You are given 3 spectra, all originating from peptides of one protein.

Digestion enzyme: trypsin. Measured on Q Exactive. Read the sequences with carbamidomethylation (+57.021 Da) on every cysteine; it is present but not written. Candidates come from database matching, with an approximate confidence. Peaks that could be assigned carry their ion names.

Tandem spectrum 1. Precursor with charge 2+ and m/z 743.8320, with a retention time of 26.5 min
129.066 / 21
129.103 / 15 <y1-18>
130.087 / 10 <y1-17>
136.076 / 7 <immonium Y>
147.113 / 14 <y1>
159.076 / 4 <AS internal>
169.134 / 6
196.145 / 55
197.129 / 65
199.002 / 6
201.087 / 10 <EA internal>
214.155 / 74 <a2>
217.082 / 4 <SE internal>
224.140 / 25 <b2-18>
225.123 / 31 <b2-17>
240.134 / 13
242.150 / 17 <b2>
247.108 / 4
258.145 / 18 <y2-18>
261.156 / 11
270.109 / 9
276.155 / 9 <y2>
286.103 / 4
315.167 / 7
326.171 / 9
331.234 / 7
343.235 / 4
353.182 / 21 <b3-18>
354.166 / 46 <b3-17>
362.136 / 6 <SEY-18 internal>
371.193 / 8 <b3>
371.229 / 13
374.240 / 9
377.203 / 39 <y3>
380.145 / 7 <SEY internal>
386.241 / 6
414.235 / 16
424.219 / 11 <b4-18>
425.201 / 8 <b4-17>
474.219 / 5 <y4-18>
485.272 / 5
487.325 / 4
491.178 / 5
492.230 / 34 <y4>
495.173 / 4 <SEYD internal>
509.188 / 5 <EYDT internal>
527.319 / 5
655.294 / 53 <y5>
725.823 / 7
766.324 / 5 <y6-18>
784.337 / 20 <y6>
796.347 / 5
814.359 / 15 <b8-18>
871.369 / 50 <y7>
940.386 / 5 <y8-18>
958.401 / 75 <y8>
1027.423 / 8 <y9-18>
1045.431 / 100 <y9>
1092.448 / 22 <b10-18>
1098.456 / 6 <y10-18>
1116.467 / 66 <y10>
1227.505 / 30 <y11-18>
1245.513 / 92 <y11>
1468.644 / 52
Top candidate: QIEASSSEYDTEK
Reliability: 99%

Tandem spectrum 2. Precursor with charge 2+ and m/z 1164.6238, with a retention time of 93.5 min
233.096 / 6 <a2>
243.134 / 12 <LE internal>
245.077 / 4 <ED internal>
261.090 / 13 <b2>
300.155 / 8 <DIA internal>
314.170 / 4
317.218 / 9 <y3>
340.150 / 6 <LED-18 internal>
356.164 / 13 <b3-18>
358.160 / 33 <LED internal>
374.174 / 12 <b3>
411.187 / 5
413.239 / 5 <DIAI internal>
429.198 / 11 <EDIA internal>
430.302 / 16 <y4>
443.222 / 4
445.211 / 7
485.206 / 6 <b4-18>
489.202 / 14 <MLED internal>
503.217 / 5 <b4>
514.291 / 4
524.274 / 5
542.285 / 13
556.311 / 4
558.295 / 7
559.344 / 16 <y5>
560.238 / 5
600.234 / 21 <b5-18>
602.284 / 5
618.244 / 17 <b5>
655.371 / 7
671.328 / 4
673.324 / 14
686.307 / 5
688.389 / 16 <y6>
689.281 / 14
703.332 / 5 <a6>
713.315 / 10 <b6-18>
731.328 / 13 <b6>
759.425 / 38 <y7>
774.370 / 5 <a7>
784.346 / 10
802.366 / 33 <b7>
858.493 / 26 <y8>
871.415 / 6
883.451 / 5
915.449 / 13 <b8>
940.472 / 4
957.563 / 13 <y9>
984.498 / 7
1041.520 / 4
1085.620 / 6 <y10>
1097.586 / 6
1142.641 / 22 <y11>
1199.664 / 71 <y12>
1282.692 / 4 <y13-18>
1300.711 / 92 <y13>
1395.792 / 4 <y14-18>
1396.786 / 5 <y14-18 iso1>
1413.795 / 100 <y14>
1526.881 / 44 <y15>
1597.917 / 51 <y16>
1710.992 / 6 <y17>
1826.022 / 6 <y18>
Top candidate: EMLEDIAILTGGQVVAEELGIK
Reliability: 99%

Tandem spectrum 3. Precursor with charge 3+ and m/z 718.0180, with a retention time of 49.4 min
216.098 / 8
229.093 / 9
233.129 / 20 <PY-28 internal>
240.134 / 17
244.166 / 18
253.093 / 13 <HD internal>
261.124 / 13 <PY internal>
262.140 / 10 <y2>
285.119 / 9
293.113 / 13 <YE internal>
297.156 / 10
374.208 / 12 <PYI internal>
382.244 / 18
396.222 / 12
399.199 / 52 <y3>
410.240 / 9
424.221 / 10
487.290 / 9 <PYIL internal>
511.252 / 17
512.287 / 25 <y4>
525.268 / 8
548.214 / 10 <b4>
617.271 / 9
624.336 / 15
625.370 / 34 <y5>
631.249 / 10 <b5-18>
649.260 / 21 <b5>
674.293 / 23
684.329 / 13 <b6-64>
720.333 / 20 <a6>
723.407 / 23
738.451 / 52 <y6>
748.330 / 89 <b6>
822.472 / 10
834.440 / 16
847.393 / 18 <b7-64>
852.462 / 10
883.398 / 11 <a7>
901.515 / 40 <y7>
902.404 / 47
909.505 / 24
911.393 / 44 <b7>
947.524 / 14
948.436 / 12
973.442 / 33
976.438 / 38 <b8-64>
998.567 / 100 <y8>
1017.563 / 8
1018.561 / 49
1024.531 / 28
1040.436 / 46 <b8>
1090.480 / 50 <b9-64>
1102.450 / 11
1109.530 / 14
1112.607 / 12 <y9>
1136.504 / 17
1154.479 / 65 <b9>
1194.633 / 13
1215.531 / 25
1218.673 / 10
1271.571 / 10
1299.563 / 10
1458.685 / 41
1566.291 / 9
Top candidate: DRM[Oxidation]ETVYENPYILIHDK
Reliability: 99%

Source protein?
Chaperonin GroEL (groL, A0A0B7GQ81, Treponema phagedenis).

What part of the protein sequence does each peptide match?
DRMETVYENPYILIHDK (208-224), EMLEDIAILTGGQVVAEELGIK (286-307), QIEASSSEYDTEK (351-363).

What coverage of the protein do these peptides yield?
10% of the sequence (52 out of 544 residues).